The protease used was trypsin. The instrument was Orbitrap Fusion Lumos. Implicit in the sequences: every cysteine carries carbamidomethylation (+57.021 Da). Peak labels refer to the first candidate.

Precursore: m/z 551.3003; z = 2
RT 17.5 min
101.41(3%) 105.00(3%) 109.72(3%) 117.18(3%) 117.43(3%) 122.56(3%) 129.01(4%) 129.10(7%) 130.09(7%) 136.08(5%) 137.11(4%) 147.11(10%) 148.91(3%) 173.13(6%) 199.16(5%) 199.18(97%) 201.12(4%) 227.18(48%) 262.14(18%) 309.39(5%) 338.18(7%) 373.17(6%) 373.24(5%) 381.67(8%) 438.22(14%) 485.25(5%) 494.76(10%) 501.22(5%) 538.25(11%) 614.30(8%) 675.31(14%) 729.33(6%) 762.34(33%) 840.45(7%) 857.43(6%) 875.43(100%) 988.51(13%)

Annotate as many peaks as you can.
y1 +K 147.11
y2 +D 262.14
y4 +FE 538.25
y5 +H 675.31
y6 +S 762.34
y6 2+ 381.67
y7 +L 875.43
y7 2+ 438.22
y8 +I 988.51
y8 2+ 494.76
b2 +II 227.18
y1-H2O 129.10
y1-NH3 130.09
y3-H2O 373.17
a2 199.18
internal LS-CO 173.13
internal LS 201.12
internal LSH 338.18
internal LSHF 485.25

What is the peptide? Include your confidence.
IILSHFEDK
Assignment confidence: very strong, 99%
Also possible: -

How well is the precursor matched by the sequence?
m/z (calc) = 551.3006; error = -0.5 ppm.

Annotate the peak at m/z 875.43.
m/z 875.43: y7, the last 7 residues (LSHFEDK), charge 1+.

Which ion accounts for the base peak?
That's y7 at m/z 875.43, in other words the last 7 residues (LSHFEDK), charge 1+.

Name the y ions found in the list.
y1, y2, y4, y5, y6, y7 and y8.